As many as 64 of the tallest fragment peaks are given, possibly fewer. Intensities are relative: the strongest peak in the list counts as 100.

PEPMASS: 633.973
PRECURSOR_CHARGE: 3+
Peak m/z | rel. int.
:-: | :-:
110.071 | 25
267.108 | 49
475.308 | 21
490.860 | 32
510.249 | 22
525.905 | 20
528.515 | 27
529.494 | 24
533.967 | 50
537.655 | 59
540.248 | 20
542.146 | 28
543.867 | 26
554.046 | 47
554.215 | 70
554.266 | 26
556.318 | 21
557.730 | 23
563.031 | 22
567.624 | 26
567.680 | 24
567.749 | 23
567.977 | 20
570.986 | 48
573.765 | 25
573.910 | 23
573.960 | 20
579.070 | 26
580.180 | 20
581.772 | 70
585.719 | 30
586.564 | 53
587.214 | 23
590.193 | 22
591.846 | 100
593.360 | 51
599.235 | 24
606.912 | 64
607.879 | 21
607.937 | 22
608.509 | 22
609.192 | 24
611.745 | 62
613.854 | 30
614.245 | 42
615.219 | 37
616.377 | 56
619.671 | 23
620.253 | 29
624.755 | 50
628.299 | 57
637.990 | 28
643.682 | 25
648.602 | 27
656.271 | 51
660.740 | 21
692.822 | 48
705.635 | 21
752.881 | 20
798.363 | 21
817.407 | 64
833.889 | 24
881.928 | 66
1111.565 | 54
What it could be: {"HEEAPGH(cam)RPTTNPNASK": "35%"}
Neutral mass: 1898.897 Da
Peaks accounted for:
mz,ion
110.071,imm. H
267.108,b2
628.299,parent-NH3+++
692.822,b12++
752.881,y14++
798.363,b14++
817.407,y15++
833.889,b15++
881.928,y16++

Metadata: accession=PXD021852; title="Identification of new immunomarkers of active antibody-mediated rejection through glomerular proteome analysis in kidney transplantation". Source species: Homo sapiens. Conditions of this sample: material: laser-microdissected glomeruli from FFPE kidney allograft biopsy. The proteins underwent trypsin digestion. Measurements were performed with Orbitrap Fusion Lumos as the instrument.